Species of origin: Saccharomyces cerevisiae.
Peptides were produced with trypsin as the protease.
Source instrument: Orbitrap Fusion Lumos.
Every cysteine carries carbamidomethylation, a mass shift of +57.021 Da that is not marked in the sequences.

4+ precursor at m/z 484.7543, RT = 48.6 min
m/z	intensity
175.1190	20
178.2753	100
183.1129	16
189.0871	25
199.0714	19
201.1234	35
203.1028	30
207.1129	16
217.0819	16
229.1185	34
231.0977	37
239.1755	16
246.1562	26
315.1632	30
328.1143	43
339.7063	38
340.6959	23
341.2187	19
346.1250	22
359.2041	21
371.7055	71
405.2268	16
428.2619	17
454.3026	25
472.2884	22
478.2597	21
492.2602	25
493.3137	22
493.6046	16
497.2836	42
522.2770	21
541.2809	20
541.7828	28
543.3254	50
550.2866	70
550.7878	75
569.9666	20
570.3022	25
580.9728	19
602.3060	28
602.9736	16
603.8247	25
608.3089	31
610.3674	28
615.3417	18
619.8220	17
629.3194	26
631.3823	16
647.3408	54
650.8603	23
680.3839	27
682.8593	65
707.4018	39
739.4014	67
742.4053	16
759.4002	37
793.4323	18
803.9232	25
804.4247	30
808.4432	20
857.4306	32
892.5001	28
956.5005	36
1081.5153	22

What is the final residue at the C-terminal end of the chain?
It is arginine (R).

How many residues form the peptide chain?
Number of residues: 16.

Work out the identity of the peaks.
175.1190 y1, 492.2602 y3, 629.3194 y4, 315.1632 y4++, 742.4053 y5, 371.7055 y5++, 857.4306 y6, 956.5005 y7, 603.8247 y9++, 647.3408 y10++, 682.8593 y11++, 739.4014 y12++, 803.9232 y13++, 569.9666 y14+++, 608.3089 y15+++, 229.1185 b2, 428.2619 y3-CH4SO, 339.7063 y5-CH4SO++, 793.4323 y6-CH4SO, 892.5001 y7-CH4SO, 615.3417 y10-CH4SO++, 650.8603 y11-CH4SO++, 707.4018 y12-CH4SO++, 201.1234 a2, 328.1143 internal-DTE-H2O, 346.1250 internal-DTE, 570.3022 y14+++ M+1, 804.4247 y13++ M+1

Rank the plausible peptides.
IDTELASHIVDLHM(ox)K(ac)R [0.90]

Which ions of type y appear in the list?
y1, y3, y4, y5, y6, y7, y9, y10, y11, y12, y13, y14 and y15.

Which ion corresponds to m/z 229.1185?
m/z 229.1185 corresponds to b2, i.e. the first 2 residues (ID), charge 1+.